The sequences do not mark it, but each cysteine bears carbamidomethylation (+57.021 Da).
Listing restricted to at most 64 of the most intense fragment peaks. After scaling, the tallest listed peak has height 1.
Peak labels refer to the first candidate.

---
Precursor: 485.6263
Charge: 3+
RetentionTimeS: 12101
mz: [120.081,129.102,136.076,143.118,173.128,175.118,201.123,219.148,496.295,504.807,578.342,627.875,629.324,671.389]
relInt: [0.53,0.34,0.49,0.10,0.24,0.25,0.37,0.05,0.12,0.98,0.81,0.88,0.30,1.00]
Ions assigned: 120.081 [F immonium] | 173.128 [a2] | 175.118 [y1] | 201.123 [b2] | 496.295 [y8-NH3(2+)] | 504.807 [y8(2+)] | 578.342 [y9(2+)] | 627.875 [y10(2+)] | 671.389 [y11(2+)]
Peptide: LSVFPLAWRPLR
Est. probability: 90%
Modified residues: none; Chemical formula: C71H111N19O14; Calculated mass: 1453.8558 Da; Precursor mass error: +0.9 ppm; Explained intensity: 80%; Bond coverage: 5 of 11; Taxon: Pseudomonas putida; Neutral mass: 1453.857 Da; Order not fixed by the main ion series: P5-L11

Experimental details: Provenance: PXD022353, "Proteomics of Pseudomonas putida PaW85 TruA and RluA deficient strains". Organism: Pseudomonas putida KT2440. Experimental condition: strain: PaW85 (KT2440 isogenic); material: whole cells; genotype: truA deletion; medium: M9 glucose + casamino acids; time: mid-log phase. Digestion of the proteins employed trypsin. Which instrument? LTQ Orbitrap XL.